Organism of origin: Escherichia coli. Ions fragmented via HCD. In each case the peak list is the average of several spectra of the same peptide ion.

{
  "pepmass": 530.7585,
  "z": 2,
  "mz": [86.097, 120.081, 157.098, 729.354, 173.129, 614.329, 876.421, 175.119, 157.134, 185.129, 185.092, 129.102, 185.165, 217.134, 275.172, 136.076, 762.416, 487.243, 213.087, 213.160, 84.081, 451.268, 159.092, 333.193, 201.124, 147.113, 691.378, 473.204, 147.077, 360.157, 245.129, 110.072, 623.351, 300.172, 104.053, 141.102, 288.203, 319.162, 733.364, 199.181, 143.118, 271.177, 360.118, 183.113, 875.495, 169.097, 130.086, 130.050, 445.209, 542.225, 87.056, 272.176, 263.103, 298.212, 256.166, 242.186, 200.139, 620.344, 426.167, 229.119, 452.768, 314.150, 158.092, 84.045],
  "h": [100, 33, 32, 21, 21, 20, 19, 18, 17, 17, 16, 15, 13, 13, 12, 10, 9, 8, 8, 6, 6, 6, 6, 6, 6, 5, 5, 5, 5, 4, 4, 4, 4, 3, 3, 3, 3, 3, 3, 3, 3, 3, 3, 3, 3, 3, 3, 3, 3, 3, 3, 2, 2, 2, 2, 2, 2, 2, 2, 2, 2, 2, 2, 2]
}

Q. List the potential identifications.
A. SPFDYYLR - 0.99

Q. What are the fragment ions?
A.
- immonium L/I, 86.097
- immonium F, 120.081
- immonium Y, 136.076
- a2, 157.098
- y1-NH3, 158.092
- y1, 175.119
- b2, 185.092
- internal-PF-CO, 217.134
- internal-PF, 245.129
- internal-FD, 263.103
- y2-NH3, 271.177
- y2, 288.203
- b3-H2O, 314.150
- internal-PFD, 360.157
- internal-FDY, 426.167
- y3, 451.268
- y7++, 487.243
- y4, 614.329
- y5, 729.354
- y6, 876.421

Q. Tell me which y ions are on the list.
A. y1, y2, y3, y4, y5, y6 and y7.